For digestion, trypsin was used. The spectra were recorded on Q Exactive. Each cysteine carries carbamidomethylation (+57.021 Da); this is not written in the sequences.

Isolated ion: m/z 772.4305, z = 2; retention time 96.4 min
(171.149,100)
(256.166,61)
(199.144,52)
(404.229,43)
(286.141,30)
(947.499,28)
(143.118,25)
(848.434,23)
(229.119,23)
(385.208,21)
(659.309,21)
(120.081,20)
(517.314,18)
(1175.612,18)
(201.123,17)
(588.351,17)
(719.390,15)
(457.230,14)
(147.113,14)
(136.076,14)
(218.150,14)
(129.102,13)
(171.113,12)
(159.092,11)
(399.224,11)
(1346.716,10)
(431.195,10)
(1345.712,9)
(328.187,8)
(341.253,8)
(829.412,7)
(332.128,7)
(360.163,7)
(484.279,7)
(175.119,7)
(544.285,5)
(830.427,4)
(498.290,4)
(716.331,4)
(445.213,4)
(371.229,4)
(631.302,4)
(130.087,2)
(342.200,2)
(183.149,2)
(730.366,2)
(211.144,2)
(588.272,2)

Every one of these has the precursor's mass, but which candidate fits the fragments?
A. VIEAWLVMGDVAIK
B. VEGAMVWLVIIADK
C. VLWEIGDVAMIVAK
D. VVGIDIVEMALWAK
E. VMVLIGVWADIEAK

D - VVGIDIVEMALWAK. Counting the matched b and y ions gives 2 for A, 3 for B, 2 for C, 13 for D and 2 for E.

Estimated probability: 0.99
Explained peaks: 129.102 y1-18, 130.087 y1-17, 143.118 internal GI-28, 147.113 y1, 159.092 imm W, 171.113 internal GI, 171.149 a2, 199.144 b2, 201.123 y2-17, 218.150 y2, 229.119 internal ID, 256.166 b3, 286.141 internal GID, 328.187 internal DIV, 332.128 internal EMA, 342.200 internal IDI, 385.208 internal VGID, 399.224 internal GIDI, 404.229 y3, 431.195 internal VEMA, 445.213 internal EMAL, 457.230 internal DIVE, 484.279 b5, 517.314 y4, 588.351 y5, 719.390 y6, 830.427 y7-18, 848.434 y7, 947.499 y8, 1175.612 y10, 1345.712 y12, 1346.716 y12 M+1